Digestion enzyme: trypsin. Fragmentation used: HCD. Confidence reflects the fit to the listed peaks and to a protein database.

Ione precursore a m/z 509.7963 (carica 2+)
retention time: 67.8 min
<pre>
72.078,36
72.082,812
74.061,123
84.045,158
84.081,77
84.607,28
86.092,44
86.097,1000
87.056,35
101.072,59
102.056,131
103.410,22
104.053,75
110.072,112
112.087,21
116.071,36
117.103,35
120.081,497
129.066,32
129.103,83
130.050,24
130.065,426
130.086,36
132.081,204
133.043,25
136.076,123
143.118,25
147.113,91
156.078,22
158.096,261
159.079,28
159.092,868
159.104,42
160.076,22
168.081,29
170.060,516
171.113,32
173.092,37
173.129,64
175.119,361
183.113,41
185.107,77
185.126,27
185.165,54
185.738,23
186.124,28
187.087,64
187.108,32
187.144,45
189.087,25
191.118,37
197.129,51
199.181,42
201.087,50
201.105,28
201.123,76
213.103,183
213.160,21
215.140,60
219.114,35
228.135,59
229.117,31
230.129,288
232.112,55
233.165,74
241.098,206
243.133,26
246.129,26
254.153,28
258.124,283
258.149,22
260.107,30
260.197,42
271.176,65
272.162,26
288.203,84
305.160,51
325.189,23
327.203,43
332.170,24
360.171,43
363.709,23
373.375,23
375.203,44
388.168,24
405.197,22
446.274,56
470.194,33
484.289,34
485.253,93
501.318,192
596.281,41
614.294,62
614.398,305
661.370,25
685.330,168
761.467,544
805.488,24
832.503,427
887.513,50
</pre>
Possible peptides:
  WAFLNVLR 0.99
Formula: C50H75N13O10 | Precursor mass error: +2.0 ppm | Explained intensity: 54% | Measured neutral mass: 1017.578 Da
Annotated peaks: {"72.082": "imm(V)", "86.097": "imm(L/I)", "87.056": "imm(N)", "112.087": "imm(R-NH3)", "120.081": "imm(F)", "159.092": "imm(W)", "175.119": "y1", "185.165": "VL-CO internal", "191.118": "AF-CO internal", "213.160": "VL internal", "219.114": "AF internal", "228.135": "LN internal", "230.129": "a2", "258.124": "b2", "271.176": "y2-NH3", "288.203": "y2", "327.203": "LNV internal", "375.203": "FLN internal", "405.197": "b3", "484.289": "y4-NH3", "501.318": "y4", "614.398": "y5", "761.467": "y6", "832.503": "y7"}